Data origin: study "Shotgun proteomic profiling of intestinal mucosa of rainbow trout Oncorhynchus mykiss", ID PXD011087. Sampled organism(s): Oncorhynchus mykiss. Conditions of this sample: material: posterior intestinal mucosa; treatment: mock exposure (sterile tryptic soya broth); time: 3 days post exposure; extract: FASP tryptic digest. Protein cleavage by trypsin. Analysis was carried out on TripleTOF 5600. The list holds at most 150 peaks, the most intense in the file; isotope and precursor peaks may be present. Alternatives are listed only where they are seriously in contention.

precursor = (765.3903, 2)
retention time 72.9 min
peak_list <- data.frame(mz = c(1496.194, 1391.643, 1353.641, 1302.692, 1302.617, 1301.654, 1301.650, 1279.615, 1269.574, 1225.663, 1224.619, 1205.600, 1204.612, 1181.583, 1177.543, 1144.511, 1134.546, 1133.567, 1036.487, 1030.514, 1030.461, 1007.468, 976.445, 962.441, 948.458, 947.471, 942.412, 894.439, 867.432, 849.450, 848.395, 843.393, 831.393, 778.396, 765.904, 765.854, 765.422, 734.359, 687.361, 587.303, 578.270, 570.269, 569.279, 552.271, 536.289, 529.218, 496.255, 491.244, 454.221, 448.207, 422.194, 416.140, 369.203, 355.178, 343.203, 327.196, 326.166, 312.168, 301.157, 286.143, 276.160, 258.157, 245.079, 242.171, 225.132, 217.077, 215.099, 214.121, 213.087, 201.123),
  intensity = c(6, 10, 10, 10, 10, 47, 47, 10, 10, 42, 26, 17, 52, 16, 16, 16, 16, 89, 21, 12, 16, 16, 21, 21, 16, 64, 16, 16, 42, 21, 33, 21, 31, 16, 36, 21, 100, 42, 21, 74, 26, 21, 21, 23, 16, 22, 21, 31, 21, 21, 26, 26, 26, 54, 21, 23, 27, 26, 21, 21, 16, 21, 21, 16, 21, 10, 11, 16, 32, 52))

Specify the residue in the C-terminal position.
Lysine, written K.

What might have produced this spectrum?
DLPAWVNFPDVEK 90%

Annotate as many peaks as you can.
m/z 201.123: a2
m/z 276.160: y2
m/z 326.166: b3
m/z 355.178: PAW internal
m/z 570.269: y5-NH3
m/z 587.303: y5
m/z 734.359: y6
m/z 778.396: b7-H2O
m/z 831.393: y7-NH3
m/z 947.471: y8
m/z 1133.567: y9
m/z 1204.612: y10
m/z 1301.654: y11

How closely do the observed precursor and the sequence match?
The theoretical value, m/z 765.3854, yields a relative error of +6.4 ppm.